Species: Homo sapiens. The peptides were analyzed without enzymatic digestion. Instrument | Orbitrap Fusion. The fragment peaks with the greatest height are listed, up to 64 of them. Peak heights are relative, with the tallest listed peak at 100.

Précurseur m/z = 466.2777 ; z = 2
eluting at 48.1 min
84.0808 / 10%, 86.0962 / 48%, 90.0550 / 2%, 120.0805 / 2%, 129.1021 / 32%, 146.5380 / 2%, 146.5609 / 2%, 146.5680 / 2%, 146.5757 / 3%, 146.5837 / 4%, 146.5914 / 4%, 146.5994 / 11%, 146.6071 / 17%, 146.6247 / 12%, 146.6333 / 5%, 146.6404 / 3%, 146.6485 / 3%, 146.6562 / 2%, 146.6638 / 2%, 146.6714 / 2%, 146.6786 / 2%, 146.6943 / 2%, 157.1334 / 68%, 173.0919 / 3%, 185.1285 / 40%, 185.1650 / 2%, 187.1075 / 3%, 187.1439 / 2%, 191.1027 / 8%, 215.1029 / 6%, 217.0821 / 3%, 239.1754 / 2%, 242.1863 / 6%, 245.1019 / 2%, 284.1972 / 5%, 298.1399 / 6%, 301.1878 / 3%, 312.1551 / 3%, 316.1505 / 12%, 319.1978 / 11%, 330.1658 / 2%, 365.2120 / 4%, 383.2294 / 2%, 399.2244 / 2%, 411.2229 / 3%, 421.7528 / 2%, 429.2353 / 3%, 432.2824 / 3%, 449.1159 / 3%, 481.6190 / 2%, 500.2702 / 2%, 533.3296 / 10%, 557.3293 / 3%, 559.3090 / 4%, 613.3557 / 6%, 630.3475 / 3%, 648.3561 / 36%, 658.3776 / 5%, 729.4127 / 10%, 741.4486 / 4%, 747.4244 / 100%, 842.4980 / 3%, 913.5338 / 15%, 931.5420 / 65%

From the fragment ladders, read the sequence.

For precursor m/z 466.2777 and charge 2+: neutral mass 930.541 Da.

For the y series, read from the C-terminus and start from water plus a proton (19.018):
y1 90.0550: +71.0372 = A
y2 191.1027: +101.0477 = T
y3 319.1978: +128.0951 = K
y4 432.2824: +113.0846 = L/I
y5 533.3296: +101.0472 = T
y6 648.3561: +115.0265 = D
y7 747.4244: +99.0683 = V
From the end of the y ladder to the whole peptide (MH+): 184.12 = a mass that would fit A + L/I

The b ladder begins at 1.007 (a proton) and is read from the N-terminus:
b2 185.1285: +184.1212 = a mass that would fit A + L/I
b3 284.1972: +99.0687 = V
b4 399.2244: +115.0272 = D
b5 500.2702: +101.0458 = T
b6 613.3557: +113.0855 = L/I
b7 741.4486: +128.0929 = K
b8 842.4980: +101.0494 = T
What is left from the last b ion to MH+ less water: 71.04 = A

Sequence with mass gaps: [gap 184.1212]VDTLKTA. Mass does not tell L from I, so L stands for either.

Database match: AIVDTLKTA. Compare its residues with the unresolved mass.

AI accounts for the 184.1212 gap (calc. 184.121).
Peptide mass: 930.539 Da (calculated).

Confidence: confident, 99%
Peak identities: {"y1": 90.0550, "y2": 191.1027, "y3": 319.1978, "y4": 432.2824, "y5": 533.3296, "y6": 648.3561, "y7": 747.4244, "b2": 185.1285, "b3": 284.1972, "b4": 399.2244, "b5": 500.2702, "b6": 613.3557, "b7": 741.4486, "b8": 842.4980, "b8^2": 421.7528, "y2-H2O": 173.0919, "y3-H2O": 301.1878, "y6-H2O": 630.3475, "y7-H2O": 729.4127, "y7-H2O^2": 365.2120, "a2": 157.1334, "precursor": 931.5420, "int. VD-CO": 187.1075, "int. VD": 215.1029, "int. DT": 217.0821, "int. LK": 242.1863, "int. VDT-H2O": 298.1399, "int. DTL-H2O": 312.1551, "int. VDT": 316.1505, "int. DTL": 330.1658, "int. IVDT": 429.2353, "immonium K-NH3": 84.0808, "immonium L/I": 86.0962}